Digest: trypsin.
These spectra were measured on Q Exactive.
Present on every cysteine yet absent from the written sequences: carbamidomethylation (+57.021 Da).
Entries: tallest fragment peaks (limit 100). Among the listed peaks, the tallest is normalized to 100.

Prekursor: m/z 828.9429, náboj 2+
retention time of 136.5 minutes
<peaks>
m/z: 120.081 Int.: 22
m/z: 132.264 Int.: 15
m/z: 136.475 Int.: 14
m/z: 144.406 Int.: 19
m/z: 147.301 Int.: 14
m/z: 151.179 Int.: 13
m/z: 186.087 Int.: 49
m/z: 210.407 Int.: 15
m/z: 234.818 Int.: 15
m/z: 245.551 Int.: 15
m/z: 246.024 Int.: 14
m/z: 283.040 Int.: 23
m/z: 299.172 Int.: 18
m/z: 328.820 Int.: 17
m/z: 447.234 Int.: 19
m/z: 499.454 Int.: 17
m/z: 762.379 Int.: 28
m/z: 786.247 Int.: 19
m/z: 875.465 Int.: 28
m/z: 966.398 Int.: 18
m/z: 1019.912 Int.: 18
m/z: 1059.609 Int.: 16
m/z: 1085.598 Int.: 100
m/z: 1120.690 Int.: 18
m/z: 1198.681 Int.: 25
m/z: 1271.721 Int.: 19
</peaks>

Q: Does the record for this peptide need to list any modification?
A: No, nothing to report.

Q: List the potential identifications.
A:
  GQICLPIISVENWK (0.99)

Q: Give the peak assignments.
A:
b2+: 186.087
b3+: 299.172
y3+: 447.234
y6+: 762.379
y7+: 875.465
y9+: 1085.598
y10+: 1198.681

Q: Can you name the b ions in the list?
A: b2 and b3.

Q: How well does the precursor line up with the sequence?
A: The calculated value is m/z 828.9425, and the resulting error is +0.4 ppm.

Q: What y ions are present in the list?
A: y3, y6, y7, y9 and y10.

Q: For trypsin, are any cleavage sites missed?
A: No, none.